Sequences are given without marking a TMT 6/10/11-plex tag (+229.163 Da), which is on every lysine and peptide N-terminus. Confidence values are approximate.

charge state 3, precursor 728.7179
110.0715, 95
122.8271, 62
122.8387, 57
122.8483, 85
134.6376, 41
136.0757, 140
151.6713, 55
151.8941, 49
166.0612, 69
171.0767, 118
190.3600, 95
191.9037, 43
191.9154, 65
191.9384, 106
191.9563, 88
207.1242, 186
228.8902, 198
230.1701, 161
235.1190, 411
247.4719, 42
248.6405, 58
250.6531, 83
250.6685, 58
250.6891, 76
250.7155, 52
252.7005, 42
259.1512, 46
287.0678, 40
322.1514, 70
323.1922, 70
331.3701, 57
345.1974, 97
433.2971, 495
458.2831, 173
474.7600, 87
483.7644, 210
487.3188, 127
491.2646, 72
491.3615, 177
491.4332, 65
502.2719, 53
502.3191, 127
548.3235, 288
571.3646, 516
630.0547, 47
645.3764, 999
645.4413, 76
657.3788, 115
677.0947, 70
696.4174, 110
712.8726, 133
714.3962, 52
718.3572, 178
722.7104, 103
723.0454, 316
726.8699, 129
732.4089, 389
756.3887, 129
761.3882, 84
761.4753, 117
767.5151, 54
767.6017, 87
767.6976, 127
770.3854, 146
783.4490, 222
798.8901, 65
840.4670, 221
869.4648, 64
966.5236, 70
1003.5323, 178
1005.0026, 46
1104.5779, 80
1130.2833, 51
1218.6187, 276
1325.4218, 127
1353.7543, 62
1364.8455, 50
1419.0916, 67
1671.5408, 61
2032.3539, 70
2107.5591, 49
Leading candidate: DLLPDGYTNPHSPN[+0.9840]GK (99%)
PTMs: deamidation on N14; Theoretical neutral mass: 2183.1264 Da; Error: +2.5 ppm; Bond coverage: 13 of 15; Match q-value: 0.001; From protein: Isoleucine--tRNA ligase (ileS, A0AAP8J2S6); Location: 500-515; Protein's organism: Lacticaseibacillus rhamnosus; Precursor neutral mass: 2183.132 Da
Peaks accounted for: 110.0715 -> immonium H, 136.0757 -> immonium Y, 207.1242 -> internal PH-CO, 230.1701 -> intact tag, 235.1190 -> internal PH, 322.1514 -> internal PHS, 323.1922 -> y4 2+, 345.1974 -> b1, 433.2971 -> y2, 458.2831 -> b2, 474.7600 -> y7-H2O 2+, 483.7644 -> y7 2+, 548.3235 -> y3, 571.3646 -> b3, 645.3764 -> y4, 714.3962 -> y5-H2O, 718.3572 -> b11-NH3 2+, 722.7104 -> precursor-H2O 3+, 723.0454 -> precursor-NH3 3+, 726.8699 -> b11 2+, 732.4089 -> y5, 761.3882 -> b12-H2O 2+, 770.3854 -> b12 2+, 783.4490 -> b5, 840.4670 -> b6, 869.4648 -> y6, 966.5236 -> y7, 1003.5323 -> b7, 1104.5779 -> b8, 1218.6187 -> b9

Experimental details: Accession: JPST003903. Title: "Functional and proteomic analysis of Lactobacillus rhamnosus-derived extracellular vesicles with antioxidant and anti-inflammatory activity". Source organism: Lacticaseibacillus rhamnosus. Experimental condition: strain: BS-Pro-8 (KCTC 15876BP); material: bacterial vesicles (extracellular vesicles and cell-derived vesicles, pooled); method: TMT 6-plex, nano-LC C18, Orbitrap Exploris 480; tmt channels: extracellular vesicles and cell-derived vesicles. The proteins had been digested by trypsin. Fragmented using HCD.